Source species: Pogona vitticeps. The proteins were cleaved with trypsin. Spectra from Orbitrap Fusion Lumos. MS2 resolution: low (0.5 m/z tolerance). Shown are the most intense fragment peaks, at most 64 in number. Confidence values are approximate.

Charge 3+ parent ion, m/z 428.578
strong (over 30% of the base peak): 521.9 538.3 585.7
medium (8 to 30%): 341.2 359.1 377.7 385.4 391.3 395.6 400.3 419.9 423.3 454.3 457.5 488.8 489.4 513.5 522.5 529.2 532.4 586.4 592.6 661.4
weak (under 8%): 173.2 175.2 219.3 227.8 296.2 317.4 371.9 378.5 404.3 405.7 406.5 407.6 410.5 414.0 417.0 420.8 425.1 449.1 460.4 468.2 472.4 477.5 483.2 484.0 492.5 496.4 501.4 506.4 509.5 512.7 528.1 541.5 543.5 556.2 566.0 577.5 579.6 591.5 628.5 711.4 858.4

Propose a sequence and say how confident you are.
LKENGRPNISR
Est. probability: 99%

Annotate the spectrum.
175.2 y1 +R; 489.4 y4 +NIS; 371.9 y6++ +RP; 400.3 y7++ +G; 457.5 y8++ +N; 521.9 y9++ +E; 585.7 y10++ +K; 391.3 y7-H2O++ or y10+++